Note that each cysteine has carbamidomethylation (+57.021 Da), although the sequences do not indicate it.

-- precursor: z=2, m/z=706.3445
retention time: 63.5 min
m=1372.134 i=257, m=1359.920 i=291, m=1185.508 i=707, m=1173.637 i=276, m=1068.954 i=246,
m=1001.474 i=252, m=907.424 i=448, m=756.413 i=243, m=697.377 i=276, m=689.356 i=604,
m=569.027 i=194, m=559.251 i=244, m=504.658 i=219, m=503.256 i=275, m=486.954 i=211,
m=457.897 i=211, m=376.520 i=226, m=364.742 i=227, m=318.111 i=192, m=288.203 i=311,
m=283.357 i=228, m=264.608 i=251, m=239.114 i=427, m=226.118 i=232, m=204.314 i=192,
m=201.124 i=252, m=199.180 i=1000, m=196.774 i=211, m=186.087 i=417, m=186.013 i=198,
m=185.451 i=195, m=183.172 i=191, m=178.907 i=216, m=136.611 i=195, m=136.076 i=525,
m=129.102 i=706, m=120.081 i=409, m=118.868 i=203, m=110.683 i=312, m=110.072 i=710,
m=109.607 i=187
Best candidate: IIYDSMSVSSPGR, 90%
Modifications: none; Mass error: -4.9 ppm; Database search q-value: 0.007; Protein match: Ras and Rab interactor 3 (rin3, A0A8C4GNK9); Position in protein: 876-888; Observed mass: 1410.674 Da
Interpreted peaks: a2 (199.18) | y11 (1185.51) | y7 (689.36) | imm Y (136.08) | y9 (907.42) | y5 (503.26)

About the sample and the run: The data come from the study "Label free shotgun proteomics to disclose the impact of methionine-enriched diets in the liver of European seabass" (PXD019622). Species of origin: Dicentrarchus labrax. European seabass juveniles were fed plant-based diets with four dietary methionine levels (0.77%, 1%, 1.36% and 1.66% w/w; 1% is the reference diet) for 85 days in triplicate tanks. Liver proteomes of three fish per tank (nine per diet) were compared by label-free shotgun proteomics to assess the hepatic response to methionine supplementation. Conditions of this sample: material: liver; time: 85 days of feeding. The protease here was trypsin. Note that the instrument was Q Exactive.